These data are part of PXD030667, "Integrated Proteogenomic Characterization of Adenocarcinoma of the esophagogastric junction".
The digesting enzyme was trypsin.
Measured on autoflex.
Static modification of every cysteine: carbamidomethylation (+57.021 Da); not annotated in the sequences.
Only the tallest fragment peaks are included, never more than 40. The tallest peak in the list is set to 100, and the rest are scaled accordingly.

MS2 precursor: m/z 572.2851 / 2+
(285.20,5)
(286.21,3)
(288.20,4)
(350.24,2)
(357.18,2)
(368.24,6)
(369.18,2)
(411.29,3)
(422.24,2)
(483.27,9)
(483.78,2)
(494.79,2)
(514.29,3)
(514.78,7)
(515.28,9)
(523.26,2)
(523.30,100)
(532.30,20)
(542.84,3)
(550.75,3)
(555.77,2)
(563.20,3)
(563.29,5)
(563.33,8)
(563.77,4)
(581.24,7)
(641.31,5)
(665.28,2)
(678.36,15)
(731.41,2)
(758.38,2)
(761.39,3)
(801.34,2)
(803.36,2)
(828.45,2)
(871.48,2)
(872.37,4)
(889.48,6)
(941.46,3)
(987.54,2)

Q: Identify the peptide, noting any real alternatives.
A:
* RKT(+79.97)DQFLR, very high

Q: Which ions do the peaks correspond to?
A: b2 at 285.20; y2 at 288.20; b3-H3PO4 at 368.24; b4-H3PO4 at 483.27; parent-H3PO4++ at 523.30; y4 at 563.33; parent-NH3++ at 563.77; b4 at 581.24; y5 at 678.36; y6-H3PO4 at 761.39; b7-H3PO4 at 871.48; y7-H3PO4 at 889.48

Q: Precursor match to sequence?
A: Taking 572.2872 as the calculated m/z, the error equals -3.6 ppm.

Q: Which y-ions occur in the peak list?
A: y2, y4 and y5.

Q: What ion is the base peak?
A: Ion parent-H3PO4++ is the peak at m/z 523.30: the whole peptide after loss of phosphoric acid.

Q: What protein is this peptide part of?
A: Ubiquinone biosynthesis protein COQ9, mitochondrial (COQ9, O75208), residues 176 to 183.